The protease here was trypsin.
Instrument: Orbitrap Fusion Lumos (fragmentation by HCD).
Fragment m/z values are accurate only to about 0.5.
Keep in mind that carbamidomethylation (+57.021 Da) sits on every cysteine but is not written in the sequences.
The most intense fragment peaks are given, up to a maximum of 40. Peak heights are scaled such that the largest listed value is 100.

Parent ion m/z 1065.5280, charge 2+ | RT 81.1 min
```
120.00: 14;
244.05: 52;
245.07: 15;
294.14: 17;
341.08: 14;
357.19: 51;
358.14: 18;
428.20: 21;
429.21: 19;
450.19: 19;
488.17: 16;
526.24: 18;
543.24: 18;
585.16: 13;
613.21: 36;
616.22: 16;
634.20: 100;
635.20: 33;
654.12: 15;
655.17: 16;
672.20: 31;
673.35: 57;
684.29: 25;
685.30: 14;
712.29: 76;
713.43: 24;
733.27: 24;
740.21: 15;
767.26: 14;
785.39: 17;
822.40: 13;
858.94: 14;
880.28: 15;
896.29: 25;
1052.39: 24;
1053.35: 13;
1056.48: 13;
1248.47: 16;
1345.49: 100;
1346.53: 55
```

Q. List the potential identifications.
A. DQLADELPPVGVYVPTCEK
How sure: 99%
Runners-up: nothing close

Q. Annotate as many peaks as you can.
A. 244.05 = b2, 357.19 = b3, 428.20 = b4, 526.24 = b5-17, 543.24 = b5, 634.20 = y5, 635.20 = y5 isotope, 654.12 = b6-18, 655.17 = b6-17, 672.20 = b6, 673.35 = y12^2, 733.27 = y6, 767.26 = b7-18, 785.39 = b7, 896.29 = y7, 1052.39 = y9, 1053.35 = y9 isotope, 1056.48 = prec-18^2, 1248.47 = y11, 1345.49 = y12, 1346.53 = y12 isotope

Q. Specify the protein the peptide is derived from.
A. Uncharacterized protein (A0A913YQH4), residues 782 to 800.

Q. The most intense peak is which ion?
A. The ion observed at m/z 1345.49 is y12. It represents the last 12 residues (PPVGVYVPTCEK), charge 1+.

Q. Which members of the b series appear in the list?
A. b2, b3, b4, b5, b6 and b7.

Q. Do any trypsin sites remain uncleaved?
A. No.